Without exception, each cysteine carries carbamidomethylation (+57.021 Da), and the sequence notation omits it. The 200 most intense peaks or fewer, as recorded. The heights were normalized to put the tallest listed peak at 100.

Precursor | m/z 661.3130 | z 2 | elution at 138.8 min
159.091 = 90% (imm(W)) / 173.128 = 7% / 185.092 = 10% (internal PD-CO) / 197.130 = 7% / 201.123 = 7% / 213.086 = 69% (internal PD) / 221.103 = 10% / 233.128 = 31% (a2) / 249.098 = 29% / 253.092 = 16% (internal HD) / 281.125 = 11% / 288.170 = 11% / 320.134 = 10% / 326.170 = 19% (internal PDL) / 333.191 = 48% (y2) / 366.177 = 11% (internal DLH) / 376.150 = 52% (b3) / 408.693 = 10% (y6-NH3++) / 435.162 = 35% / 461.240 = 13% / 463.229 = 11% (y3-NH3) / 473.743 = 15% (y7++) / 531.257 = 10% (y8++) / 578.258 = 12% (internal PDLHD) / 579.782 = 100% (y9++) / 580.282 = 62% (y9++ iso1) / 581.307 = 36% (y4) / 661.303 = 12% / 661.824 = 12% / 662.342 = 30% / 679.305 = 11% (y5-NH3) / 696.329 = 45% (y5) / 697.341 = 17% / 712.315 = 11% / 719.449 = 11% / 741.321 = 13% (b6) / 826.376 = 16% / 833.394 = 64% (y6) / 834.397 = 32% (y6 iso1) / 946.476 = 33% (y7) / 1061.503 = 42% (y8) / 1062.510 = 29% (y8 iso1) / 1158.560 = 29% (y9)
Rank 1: YPDLHDTFWK
Reliability: 0.99
Not ruled out: none close
Monoisotopic mass: 1320.6139 Da; Share of listed intensity explained: 78%; Cleavages seen: 7 of 9; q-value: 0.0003; Order taken from the database: T7-F8, W9-K10

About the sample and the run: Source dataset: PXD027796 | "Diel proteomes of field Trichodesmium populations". Digestion of the proteins employed trypsin. For these measurements the instrument was Q Exactive HF.